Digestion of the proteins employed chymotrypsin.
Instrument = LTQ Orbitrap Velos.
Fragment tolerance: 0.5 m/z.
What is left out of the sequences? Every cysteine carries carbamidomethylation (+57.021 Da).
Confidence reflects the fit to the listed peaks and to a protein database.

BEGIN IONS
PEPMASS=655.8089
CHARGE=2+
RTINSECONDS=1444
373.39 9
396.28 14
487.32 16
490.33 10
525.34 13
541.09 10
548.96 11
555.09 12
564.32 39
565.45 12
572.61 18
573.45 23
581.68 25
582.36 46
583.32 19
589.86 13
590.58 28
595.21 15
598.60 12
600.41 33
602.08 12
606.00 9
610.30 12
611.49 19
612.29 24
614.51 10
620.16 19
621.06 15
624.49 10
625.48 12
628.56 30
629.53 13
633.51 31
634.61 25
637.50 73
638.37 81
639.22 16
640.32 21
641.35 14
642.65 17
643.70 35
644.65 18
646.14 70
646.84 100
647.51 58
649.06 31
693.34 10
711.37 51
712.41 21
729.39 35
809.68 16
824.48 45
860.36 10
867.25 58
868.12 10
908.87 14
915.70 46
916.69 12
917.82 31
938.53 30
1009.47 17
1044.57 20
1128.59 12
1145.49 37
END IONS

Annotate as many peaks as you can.
mz,ion
396.28,y3
525.34,y4
582.36,y5
711.37,y6
824.48,y7
938.53,y8
1009.47,y9
373.39,b4
487.32,b5
600.41,b6
729.39,b7
1044.57,b10
1145.49,b11
693.34,y6-H2O
1128.59,b11-NH3
646.84,p-H2O^2
583.32,y5+i

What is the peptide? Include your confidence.
STLANLEGEETF
Match probability: 99%